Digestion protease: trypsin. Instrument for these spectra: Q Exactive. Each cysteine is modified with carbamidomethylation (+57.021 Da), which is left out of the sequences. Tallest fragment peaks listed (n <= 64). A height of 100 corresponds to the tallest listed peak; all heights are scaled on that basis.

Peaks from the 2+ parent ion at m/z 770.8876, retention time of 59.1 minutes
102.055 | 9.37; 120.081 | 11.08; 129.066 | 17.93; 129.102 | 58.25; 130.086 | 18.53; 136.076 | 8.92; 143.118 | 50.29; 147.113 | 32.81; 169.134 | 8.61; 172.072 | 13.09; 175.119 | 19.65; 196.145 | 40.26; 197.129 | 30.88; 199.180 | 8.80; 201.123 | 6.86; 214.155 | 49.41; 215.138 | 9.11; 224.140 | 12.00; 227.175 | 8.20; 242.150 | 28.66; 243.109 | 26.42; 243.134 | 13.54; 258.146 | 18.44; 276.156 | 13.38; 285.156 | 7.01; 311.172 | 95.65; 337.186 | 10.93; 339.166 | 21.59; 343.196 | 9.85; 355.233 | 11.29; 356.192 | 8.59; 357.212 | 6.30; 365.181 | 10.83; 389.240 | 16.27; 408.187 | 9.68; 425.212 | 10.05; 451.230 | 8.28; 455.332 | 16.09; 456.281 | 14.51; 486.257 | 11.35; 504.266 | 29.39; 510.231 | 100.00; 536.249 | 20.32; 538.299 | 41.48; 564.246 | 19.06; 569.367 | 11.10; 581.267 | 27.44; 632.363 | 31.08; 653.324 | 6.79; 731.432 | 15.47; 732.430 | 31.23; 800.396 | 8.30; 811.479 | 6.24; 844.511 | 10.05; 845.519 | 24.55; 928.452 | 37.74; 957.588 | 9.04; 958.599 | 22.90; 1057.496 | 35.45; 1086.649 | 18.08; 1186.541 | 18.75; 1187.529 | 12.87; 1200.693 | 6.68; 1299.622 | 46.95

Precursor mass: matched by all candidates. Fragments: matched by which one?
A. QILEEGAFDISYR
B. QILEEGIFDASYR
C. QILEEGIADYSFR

(A)
The b and y ions that match come to 11 for A, 8 for B and 7 for C.

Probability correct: 0.99
Identified fragments: 102.055 immonium E, 120.081 immonium F, 136.076 immonium Y, 175.119 y1, 214.155 a2, 224.140 b2-H2O, 242.150 b2, 355.233 b3, 408.187 y3-NH3, 425.212 y3, 538.299 y4, 653.324 y5, 800.396 y6, 928.452 y8, 1057.496 y9, 1186.541 y10, 1299.622 y11